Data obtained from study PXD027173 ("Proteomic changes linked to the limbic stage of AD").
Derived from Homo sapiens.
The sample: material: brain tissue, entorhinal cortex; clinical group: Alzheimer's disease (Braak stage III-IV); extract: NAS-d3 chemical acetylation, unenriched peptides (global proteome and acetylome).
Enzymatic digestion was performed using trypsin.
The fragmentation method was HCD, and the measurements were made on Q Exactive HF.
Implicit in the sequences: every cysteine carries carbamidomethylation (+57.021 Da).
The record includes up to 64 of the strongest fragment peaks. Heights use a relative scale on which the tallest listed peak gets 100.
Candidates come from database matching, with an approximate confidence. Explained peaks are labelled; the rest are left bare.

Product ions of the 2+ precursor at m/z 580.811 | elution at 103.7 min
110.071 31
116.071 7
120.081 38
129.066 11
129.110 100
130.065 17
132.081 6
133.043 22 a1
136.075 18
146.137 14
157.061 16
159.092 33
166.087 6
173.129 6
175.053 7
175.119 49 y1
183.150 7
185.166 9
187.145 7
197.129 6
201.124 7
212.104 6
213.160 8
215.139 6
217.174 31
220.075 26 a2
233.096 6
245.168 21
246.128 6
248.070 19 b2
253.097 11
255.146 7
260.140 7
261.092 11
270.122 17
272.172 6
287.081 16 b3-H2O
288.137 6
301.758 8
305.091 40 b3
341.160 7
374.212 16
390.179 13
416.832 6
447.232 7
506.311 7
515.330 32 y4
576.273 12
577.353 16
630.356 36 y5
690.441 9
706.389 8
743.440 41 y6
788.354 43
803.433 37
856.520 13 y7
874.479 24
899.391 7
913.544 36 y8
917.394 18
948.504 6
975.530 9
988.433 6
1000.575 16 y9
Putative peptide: CSGLIDNLIR
Chance of being right: 0.99
Could also be: none
PTMs: only the fixed ones
Molecular formula: C48H85N15O16S
Theoretical neutral mass: 1159.6019 Da
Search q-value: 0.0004
Neutral mass: 1159.607 Da
Specificity: one end was not made by the enzyme
Order taken from the database: N7-I9